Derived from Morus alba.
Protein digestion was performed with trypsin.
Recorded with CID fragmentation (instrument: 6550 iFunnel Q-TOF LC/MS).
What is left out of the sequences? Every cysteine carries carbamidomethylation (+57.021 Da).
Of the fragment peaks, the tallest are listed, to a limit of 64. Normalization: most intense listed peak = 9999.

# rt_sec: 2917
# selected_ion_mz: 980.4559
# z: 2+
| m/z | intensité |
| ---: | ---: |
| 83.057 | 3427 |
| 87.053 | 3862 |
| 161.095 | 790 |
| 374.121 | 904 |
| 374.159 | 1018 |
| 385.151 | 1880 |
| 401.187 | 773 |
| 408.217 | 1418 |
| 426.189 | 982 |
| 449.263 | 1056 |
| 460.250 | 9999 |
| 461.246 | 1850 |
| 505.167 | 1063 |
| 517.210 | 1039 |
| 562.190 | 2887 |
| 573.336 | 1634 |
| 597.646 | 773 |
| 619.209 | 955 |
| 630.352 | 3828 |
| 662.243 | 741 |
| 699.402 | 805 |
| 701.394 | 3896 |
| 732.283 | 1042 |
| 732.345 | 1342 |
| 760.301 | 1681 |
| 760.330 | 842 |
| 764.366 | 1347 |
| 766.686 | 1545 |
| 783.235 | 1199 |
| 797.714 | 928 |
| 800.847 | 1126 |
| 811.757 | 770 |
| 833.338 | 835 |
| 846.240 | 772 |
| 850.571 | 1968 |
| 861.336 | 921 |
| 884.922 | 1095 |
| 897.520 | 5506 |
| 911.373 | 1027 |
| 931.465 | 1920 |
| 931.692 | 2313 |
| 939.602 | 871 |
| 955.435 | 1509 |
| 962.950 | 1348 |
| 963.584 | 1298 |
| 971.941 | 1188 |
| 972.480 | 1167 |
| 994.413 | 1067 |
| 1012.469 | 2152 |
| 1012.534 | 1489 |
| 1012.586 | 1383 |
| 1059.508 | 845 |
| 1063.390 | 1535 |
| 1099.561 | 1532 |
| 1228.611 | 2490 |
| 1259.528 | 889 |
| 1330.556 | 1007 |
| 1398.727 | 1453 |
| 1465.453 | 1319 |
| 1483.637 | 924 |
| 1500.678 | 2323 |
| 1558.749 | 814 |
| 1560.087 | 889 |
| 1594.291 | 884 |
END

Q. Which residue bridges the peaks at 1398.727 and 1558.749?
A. Subtraction gives 160.022, which matches the residue mass of cysteine (C) with carbamidomethylation (160.031).

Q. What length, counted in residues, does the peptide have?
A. It contains 19 residues.

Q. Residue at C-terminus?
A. Arginine, written R.

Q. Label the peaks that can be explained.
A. 460.250 is y4; 573.336 is y5; 630.352 is y6; 701.394 is y7; 897.520 is y9; 449.263 is y9(2+); 1012.534 is y10; 1099.561 is y11; 1228.611 is y12; 1398.727 is y14; 1558.749 is y15; 562.190 is b5; 619.209 is b6; 861.336 is b8; 1063.390 is b10; 1259.528 is b12; 1330.556 is b13; 1500.678 is b15; 1483.637 is b15-NH3; 833.338 is a8; 971.941 is prec-NH3(2+); 505.167 is internal TNEC

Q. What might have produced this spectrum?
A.
* GTNECGIESDPVAGLPSTR (0.99)

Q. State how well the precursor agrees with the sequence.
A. By calculation the m/z is 980.4575, which means an error of -1.6 ppm.

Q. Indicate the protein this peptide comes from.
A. Cathepsin B (L484_022986, W9RKF4, Morus notabilis), residues 307 to 325.